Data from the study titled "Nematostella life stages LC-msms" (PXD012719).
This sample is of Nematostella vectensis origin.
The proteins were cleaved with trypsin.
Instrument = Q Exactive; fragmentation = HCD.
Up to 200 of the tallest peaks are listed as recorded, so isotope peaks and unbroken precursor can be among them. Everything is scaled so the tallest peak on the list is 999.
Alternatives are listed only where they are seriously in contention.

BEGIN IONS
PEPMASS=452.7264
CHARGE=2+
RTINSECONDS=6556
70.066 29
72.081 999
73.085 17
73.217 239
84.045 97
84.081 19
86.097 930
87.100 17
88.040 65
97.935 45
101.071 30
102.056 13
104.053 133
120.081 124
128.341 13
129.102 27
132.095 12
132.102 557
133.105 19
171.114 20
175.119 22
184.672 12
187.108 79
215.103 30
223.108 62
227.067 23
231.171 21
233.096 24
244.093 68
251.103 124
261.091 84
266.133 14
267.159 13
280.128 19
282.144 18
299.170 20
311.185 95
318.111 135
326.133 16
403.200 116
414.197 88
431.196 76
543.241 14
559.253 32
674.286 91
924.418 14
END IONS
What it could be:
1. MEGLQDVI (prob. 0.99)
Mods: none
Chemical formula: C38H65N9O14S
Matched intensity: 80%
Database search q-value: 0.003
From protein: Vitellogenin (NEMVEDRAFT_v1g205229, A7S177)
Termini: one end was not made by the enzyme
Residues the ladder does not order: M1-E2
Peak assignments: 132.10 y1 | 231.17 y2 | 261.09 b2 | 318.11 b3 | 431.20 b4 | 559.25 b5 | 674.29 b6 | 233.10 a2 | 403.20 a4 | 171.11 internal GL | 187.11 internal DV-28 | 215.10 internal DV | 244.09 internal QD | 299.17 internal GLQ | 414.20 internal GLQD | 72.08 imm(V) | 84.05 imm(E-18) | 86.10 imm(L/I) | 88.04 imm(D) | 101.07 imm(Q) | 102.06 imm(E) | 104.05 imm(M) | 73.09 imm(V) M+1 | 87.10 imm(L/I) M+1 | 133.11 y1 M+1